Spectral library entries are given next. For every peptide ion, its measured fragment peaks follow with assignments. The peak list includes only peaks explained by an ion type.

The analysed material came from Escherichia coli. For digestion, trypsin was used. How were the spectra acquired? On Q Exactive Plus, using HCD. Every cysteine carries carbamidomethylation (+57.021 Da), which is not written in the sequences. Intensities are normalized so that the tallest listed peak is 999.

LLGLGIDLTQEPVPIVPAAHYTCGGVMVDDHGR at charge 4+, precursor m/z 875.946
258.109: 94 (int QE)
284.196: 49 (b3)
310.213: 338 (int VPI)
355.161: 35 (int QEP)
359.157: 90 (int TQE)
369.201: 320 (y3)
369.287: 83 (a4)
397.282: 40 (b4)
454.304: 89 (b5)
484.225: 143 (y4)
539.392: 47 (a6)
567.386: 176 (b6)
599.256: 127 (y5)
682.414: 119 (b7)
698.322: 118 (y6)
718.012: 164 (y20^3)
795.501: 36 (b8)
829.367: 127 (y7)
878.533: 49 (b9-H2O)
913.384: 35 (y17-NH3^2)
921.904: 685 (y17^2)
971.447: 169 (y18^2)
1006.580: 37 (b10-H2O)
1024.606: 122 (b10)
1067.503: 35 (y20-H2O^2)
1076.506: 999 (y20^2)
1135.627: 121 (b11-H2O)
1153.643: 409 (b11)
1174.565: 207 (y22^2)
1202.509: 39 (y11)
1303.561: 97 (y12)
1331.769: 78 (b13-H2O)
1349.769: 132 (b13)
1429.776: 109 (b14-NH3)
1466.626: 82 (y13)
1842.803: 50 (y17)
1843.793: 84 (y17 M+1)
Certainty: 99%

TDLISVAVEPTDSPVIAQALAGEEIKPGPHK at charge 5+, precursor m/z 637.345
227.175: 450 (int LI)
229.118: 339 (int DL)
258.145: 139 (int SVA)
271.140: 220 (int AQA)
300.155: 220 (int AVE)
313.187: 222 (int IAQ)
314.134: 234 (int PTD)
330.166: 713 (b3)
384.222: 140 (int IAQA)
401.165: 465 (int PTDS)
443.249: 275 (b4)
512.274: 176 (b5-H2O)
535.298: 999 (y5)
546.297: 380 (y10^2)
581.814: 639 (y11^2)
597.287: 645 (int PTDSPV)
611.340: 412 (b6-H2O)
663.393: 328 (y6)
673.873: 818 (y13^2)
682.380: 688 (b7-H2O)
700.392: 578 (b7)
728.898: 162 (y14-H2O^2)
729.394: 355 (y14-NH3^2)
737.901: 509 (y14^2)
752.406: 598 (y22^3)
773.421: 719 (y15^2)
799.453: 175 (b8)
829.962: 423 (y16^2)
905.521: 160 (y8)
928.026: 566 (y18^2)
971.544: 172 (y19^2)
1029.051: 289 (y20^2)
1034.554: 159 (y9)
1091.583: 680 (y10)
1162.622: 567 (y11)
1275.701: 170 (y12)
Certainty: 99%

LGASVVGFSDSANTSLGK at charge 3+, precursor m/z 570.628
120.081: 999 (imm F)
129.102: 144 (y1-H2O)
130.086: 64 (y1-NH3)
147.113: 108 (y1)
159.076: 58 (int AS)
171.113: 159 (b2)
177.102: 208 (int GF-CO)
203.066: 110 (int SD)
204.135: 178 (y2)
205.097: 86 (int GF)
216.098: 68 (int NT)
242.150: 62 (b3)
315.167: 61 (int GASV)
317.219: 98 (y3)
404.251: 159 (y4)
410.238: 93 (b5-H2O)
505.299: 133 (y5)
566.331: 78 (b7-H2O)
619.341: 354 (y6)
690.378: 147 (y7)
777.409: 245 (y8)
789.893: 82 (y17-H2O^2)
892.435: 198 (y9)
961.463: 64 (y10-H2O)
979.468: 245 (y10)
1183.564: 57 (y12)
Certainty: 99%

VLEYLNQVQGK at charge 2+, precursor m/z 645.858
101.071: 67 (imm Q)
129.102: 144 (y1-H2O)
130.086: 46 (y1-NH3)
136.075: 123 (imm Y)
147.113: 116 (y1)
185.165: 999 (a2)
187.108: 90 (y2-NH3)
200.139: 197 (int LN-CO)
204.134: 181 (y2)
213.159: 569 (b2)
215.139: 55 (int LE-CO)
228.134: 124 (int LN)
243.133: 83 (int LE)
265.118: 49 (int EY-CO)
293.112: 45 (int EY)
315.165: 71 (y3-NH3)
332.192: 131 (y3)
342.205: 121 (b3)
406.194: 65 (int LEY)
431.260: 102 (y4)
505.263: 48 (b4)
673.362: 246 (y6)
786.445: 184 (y7)
949.506: 241 (y8)
1078.554: 405 (y9)
Certainty: 99%

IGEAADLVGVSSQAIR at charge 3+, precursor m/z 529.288
129.102: 288 (int VG-CO)
157.096: 97 (int VG)
171.113: 49 (b2)
175.119: 360 (y1)
185.165: 162 (int LV-CO)
200.103: 41 (int QA)
213.160: 120 (int LV)
258.108: 108 (int GEA)
288.203: 85 (y2)
300.155: 102 (b3)
359.239: 176 (y3)
371.193: 124 (b4)
487.299: 157 (y4)
539.247: 137 (b6-H2O)
557.255: 268 (b6)
574.328: 399 (y5)
642.343: 43 (a7)
661.362: 999 (y6)
670.340: 319 (b7)
760.434: 111 (y7)
817.452: 922 (y8)
826.431: 102 (b9)
916.517: 76 (y9)
Certainty: 99%